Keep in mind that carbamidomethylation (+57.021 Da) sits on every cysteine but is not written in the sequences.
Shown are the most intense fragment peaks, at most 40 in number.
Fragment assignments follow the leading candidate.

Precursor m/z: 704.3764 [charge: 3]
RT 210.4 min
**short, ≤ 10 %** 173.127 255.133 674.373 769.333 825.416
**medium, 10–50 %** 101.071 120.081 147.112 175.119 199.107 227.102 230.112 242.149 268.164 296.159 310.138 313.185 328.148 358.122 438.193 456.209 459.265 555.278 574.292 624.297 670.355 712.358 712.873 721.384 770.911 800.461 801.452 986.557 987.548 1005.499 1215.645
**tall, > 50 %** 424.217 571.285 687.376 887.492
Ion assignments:
y1 +R: 175.119
y4 +NGL: 459.265
y5 +D: 574.292
y6 +L: 687.376
y7 +L: 800.461
y8 +S: 887.492
y9 +V: 986.557
y13 2+: 721.384
y14 2+ +V: 770.911
b3 +(-17.03)-QAL: 296.159
b4 +Q: 424.217
b5 +F: 571.285
b6 +V: 670.355
y13-NH3 2+: 712.873
a3: 268.164
int(PE-CO): 199.107
int(PE): 227.102
int(TQ): 230.112
int(LQ): 242.149
int(PET-H2O): 310.138
int(ALQ): 313.185
int(PET): 328.148
int(PETQ): 456.209
int(PETQV): 555.278
Imm-Q: 101.071
Imm-F: 120.081
Possible peptides:
* (-17.03)-QALQFVPETQVSLLDNGLR (confidence 0.99)
Elemental formula: C94H151N25O30
Calculated mass: 2110.1059 Da
Error: +0.7 ppm
Bonds covered: 11 of 18
From protein: Cytochrome b-c1 complex subunit 1, mitochondrial (UQCRC1, P31930)
Protein positions: 40-58
Neutral mass: 2110.107 Da
Order not shown by the fragments: Q1-L3, P7-Q10, N16-L18

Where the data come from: Source species: Homo sapiens. Conditions of this sample: material: colorectal tissue, microdissected cells (FFPE); clinical group: cancer. The fragmentation method was HCD.